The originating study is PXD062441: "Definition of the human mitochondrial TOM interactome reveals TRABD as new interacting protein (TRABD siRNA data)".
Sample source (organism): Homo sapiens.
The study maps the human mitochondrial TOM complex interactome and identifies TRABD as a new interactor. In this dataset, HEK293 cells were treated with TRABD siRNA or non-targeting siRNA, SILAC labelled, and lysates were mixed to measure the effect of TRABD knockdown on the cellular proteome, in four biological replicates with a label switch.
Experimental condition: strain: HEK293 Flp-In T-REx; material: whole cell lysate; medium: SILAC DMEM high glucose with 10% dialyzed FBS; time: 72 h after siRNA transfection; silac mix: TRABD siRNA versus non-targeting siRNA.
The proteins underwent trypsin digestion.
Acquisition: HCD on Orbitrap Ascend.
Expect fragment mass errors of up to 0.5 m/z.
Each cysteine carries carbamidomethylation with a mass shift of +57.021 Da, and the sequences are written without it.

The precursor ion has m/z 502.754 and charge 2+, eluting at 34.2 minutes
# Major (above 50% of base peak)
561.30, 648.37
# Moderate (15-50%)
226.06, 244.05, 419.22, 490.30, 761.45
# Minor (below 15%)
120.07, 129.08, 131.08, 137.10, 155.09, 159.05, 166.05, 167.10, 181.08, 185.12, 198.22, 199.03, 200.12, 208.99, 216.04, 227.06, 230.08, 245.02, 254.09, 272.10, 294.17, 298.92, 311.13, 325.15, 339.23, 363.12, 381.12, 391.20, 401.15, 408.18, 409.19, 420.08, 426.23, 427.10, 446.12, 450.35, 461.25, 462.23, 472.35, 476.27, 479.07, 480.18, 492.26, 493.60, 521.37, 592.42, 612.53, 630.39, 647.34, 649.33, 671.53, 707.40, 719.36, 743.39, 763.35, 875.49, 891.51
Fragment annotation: y1 +R(+10.01) (185.12), y3 +FS (419.22), y4 +A (490.30), y5 +A (561.30), y6 +S (648.37), y7 +L (761.45), y7^2 (381.12), y8 +N (875.49), b2 +EN (244.05), y1-H2O (167.10), y4-H2O (472.35), y6-H2O (630.39), y7-H2O (743.39), b2-H2O (226.06), b3-H2O (339.23), b4-H2O (426.23), a2 (216.04), immonium F (120.07), y3 iso1 (420.08), y6 iso1 (649.33)
Best hit: ENLSAAFSR(+10.01)
Chance of being right: 99%
Chemical formula: C36[13C]6H67N9[15N]4O15 | Monoisotopic mass: 1003.4962 Da | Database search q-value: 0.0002 | Stretches of unproven order: F7-S8